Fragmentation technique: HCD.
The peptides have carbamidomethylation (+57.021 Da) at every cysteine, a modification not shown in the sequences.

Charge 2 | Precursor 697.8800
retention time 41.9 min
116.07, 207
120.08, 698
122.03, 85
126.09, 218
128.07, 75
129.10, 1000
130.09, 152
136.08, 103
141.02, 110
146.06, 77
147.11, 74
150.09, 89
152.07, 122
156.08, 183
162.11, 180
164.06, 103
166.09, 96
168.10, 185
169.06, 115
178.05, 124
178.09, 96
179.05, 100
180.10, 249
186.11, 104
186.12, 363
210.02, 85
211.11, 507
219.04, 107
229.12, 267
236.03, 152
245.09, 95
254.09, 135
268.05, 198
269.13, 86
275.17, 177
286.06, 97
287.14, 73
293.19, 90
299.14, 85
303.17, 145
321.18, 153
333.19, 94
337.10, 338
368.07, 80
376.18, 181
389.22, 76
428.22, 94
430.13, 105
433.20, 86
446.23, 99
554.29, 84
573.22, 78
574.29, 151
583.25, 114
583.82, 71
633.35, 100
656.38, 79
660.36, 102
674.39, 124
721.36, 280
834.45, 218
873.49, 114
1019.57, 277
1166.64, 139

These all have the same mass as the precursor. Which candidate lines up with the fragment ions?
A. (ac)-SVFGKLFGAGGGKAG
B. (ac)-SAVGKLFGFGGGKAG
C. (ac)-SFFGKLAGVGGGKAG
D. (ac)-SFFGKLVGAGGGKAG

A, that is, (ac)-SVFGKLFGAGGGKAG. Per candidate, the matched b and y ions number 15 for A, 5 for B, 5 for C and 6 for D.

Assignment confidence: high, 99%
Ions assigned: 120.08 = imm(F) | 211.11 = b(2)-H2O | 229.12 = b(2) | 275.17 = y(3) | 333.19 = internal-FGK | 376.18 = b(3) | 389.22 = y(5) | 433.20 = b(4) | 446.23 = y(6) | 574.29 = y(8) | 583.82 = y(13)^2 | 633.35 = y(14)^2 | 656.38 = b(6)-H2O | 660.36 = b(14)^2 | 674.39 = b(6) | 721.36 = y(9) | 834.45 = y(10) | 1019.57 = y(12) | 1166.64 = y(13)